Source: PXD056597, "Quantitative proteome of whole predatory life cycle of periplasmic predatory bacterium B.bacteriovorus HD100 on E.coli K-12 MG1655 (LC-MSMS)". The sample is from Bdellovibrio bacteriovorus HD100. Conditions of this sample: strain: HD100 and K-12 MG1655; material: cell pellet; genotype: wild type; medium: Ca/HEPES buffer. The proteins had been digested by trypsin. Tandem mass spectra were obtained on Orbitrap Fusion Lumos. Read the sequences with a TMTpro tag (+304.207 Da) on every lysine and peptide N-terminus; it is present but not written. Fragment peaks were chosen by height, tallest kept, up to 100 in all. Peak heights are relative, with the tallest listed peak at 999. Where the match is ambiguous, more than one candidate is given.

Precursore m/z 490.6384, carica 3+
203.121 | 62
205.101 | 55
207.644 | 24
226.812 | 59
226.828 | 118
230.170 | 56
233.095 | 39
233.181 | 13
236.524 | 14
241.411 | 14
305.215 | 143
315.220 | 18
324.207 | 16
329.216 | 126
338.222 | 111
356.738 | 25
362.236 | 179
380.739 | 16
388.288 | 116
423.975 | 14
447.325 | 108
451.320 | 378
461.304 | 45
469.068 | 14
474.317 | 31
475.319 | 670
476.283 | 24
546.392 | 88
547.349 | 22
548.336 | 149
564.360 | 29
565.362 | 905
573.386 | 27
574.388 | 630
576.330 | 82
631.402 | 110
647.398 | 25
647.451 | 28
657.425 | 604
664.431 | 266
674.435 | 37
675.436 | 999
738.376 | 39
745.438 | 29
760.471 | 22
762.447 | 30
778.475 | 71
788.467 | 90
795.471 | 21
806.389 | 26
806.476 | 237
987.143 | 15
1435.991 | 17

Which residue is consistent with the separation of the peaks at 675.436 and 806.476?
A gap of 131.040 fits methionine (M), residue mass 131.040.

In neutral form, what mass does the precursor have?
Computed: 1468.893 Da. Method: (m/z − 1.00728) × 3.

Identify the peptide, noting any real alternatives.
GLVTMVNK
Est. probability: 99%
Runners-up: none close

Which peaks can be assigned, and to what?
{"int. TM-CO": 205.10, "int. TM": 233.10, "tag ion": 305.22, "y3-NH3 2+": 324.21, "b1": 362.24, "a2": 447.33, "y1": 451.32, "b2": 475.32, "a3": 546.39, "y2-H2O": 547.35, "y2-NH3": 548.34, "y2": 565.36, "b3": 574.39, "y3-NH3": 647.40, "b4-H2O": 657.43, "y3": 664.43, "b4": 675.44, "b5-H2O": 788.47, "y4": 795.47, "b5": 806.48}